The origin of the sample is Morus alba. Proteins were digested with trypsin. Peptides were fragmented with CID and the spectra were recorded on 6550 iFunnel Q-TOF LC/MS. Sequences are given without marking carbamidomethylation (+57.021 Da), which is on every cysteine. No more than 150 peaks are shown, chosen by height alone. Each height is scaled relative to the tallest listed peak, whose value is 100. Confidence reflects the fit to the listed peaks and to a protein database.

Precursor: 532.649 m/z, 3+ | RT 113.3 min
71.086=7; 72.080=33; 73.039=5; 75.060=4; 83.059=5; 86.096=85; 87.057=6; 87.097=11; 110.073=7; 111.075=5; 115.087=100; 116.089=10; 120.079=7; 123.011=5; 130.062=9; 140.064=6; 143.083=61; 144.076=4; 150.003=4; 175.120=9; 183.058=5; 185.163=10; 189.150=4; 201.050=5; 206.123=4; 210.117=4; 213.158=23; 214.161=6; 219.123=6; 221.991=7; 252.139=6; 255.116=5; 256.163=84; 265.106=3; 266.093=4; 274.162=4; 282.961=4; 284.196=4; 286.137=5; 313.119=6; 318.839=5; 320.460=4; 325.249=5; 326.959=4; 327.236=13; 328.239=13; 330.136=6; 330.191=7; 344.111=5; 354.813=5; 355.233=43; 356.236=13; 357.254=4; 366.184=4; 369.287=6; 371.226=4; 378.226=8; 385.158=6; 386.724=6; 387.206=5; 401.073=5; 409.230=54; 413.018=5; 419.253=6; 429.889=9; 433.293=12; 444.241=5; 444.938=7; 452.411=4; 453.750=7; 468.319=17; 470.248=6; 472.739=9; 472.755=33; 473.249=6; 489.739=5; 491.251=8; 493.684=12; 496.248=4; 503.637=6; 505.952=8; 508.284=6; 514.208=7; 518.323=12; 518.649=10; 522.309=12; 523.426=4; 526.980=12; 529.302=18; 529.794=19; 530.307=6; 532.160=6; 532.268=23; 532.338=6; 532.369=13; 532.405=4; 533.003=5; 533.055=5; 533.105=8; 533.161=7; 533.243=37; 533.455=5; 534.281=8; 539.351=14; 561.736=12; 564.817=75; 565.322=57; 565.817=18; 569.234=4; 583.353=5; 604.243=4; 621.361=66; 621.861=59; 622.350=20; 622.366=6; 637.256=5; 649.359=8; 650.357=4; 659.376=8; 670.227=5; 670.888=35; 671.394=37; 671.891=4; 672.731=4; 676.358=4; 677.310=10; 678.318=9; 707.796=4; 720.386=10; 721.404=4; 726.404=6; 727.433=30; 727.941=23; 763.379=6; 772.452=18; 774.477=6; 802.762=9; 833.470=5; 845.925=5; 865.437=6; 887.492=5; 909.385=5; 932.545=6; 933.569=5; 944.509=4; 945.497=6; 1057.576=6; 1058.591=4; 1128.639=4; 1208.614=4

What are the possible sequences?
* (carb)-VLVLALGDLHIPHR | 90%

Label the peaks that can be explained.
175.120 → y1+
409.230 → y3+
522.309 → y4+
659.376 → y5+
330.191 → y5++
772.452 → y6+
386.724 → y6++
887.492 → y7+
444.241 → y7++
944.509 → y8+
472.755 → y8++
1057.576 → y9+
529.302 → y9++
1128.639 → y10+
564.817 → y10++
621.361 → y11++
670.888 → y12++
727.433 → y13++
143.083 → b1+
256.163 → b2+
355.233 → b3+
468.319 → b4+
539.351 → b5+
378.226 → y6-NH3++
115.087 → a1+
327.236 → a3+
526.980 → precursor-NH3+++
185.163 → int LV-CO
213.158 → int LV
284.196 → int VLA
286.137 → int LGD
72.080 → immonium V
86.096 → immonium L/I
110.073 → immonium H
116.089 → a1+ isotope
214.161 → int LV isotope
356.236 → b3+ isotope
565.322 → y10++ isotope
621.861 → y11++ isotope
622.366 → y11++ 2nd isotope
671.394 → y12++ isotope
671.891 → y12++ 2nd isotope
727.941 → y13++ isotope